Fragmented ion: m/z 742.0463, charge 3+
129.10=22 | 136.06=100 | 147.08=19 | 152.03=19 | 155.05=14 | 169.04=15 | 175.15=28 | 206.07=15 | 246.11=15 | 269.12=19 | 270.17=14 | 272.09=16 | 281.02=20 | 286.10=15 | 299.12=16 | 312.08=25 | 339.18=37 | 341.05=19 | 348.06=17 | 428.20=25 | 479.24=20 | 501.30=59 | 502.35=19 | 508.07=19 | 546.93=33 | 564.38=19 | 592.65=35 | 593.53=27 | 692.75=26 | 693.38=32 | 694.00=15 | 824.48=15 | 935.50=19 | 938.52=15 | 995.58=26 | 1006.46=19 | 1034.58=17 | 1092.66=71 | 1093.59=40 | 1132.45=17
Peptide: none found
Observed mass: 2223.117 Da

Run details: Species: Mus musculus. The data come from Orbitrap Fusion Lumos. Low-resolution MS/MS; allow 0.5 m/z on fragment masses.